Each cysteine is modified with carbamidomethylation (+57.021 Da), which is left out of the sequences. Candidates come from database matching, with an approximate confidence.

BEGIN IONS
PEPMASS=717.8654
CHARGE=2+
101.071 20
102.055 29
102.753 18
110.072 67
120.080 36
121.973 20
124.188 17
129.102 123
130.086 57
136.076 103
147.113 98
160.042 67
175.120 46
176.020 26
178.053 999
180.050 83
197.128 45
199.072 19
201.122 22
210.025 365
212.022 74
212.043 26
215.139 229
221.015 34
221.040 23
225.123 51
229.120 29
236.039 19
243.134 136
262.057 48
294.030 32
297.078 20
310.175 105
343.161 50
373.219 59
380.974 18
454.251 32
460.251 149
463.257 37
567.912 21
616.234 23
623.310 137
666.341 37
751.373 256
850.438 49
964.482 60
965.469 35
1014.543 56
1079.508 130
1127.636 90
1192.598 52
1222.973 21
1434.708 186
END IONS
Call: ELLDNVQYSPTR
Confidence: very strong
Modifications: none
Elemental formula: C62H99N17O22
Theoretical neutral mass: 1433.7151 Da
Share of listed intensity explained: 35%
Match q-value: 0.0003
Neutral mass: 1433.716 Da
Order taken from the database: E1-L2, P10-T11
Identified fragments: imm. Q = 101.071, a1+ = 102.055, imm. Y = 136.076, y1+ = 175.120, a2+ = 215.139, b2-H2O+ = 225.123, b2+ = 243.134, int LDN = 343.161, y3+ = 373.219, y4+ = 460.251, y5+ = 623.310, b6-H2O+ = 666.341, y6+ = 751.373, y7+ = 850.438, y8+ = 964.482, y9+ = 1079.508, y10+ = 1192.598

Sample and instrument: Protease: trypsin. Note that the instrument was Orbitrap Fusion. Fragment peaks have been charge-reduced to 1+ wherever their charge could be determined.